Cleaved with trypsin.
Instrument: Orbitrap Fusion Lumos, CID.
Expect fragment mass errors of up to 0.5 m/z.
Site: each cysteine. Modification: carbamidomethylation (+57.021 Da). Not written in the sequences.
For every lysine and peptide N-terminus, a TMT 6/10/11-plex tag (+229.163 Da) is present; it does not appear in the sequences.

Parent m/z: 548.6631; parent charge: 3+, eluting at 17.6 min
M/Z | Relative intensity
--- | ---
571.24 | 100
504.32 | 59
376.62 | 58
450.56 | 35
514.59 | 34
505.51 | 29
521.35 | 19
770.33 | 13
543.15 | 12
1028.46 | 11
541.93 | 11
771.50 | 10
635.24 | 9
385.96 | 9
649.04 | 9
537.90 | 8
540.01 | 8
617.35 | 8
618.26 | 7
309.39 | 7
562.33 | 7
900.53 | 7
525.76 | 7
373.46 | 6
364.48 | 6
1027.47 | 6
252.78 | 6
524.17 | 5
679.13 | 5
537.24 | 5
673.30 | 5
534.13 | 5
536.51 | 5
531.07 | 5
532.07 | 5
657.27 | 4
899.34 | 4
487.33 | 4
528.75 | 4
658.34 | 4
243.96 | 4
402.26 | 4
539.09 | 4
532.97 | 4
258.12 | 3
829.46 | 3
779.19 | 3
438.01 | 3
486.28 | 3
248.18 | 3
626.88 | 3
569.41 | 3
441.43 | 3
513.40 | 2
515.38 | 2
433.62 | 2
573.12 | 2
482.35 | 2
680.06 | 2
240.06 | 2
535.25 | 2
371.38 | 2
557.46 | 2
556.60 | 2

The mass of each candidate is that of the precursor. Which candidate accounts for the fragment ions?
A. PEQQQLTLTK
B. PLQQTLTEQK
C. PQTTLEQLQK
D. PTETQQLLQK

The answer is C.

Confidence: secure, 99%
Fragment assignments:
b8 2+: 571.24
y2: 504.32
b5-H2O 2+ or y1: 376.62
b6 2+: 450.56
b7 2+: 514.59
b5: 770.33
b9 2+: 635.24
b5 2+: 385.96
y3: 617.35
b7: 1027.47
b4: 657.27
b6: 899.34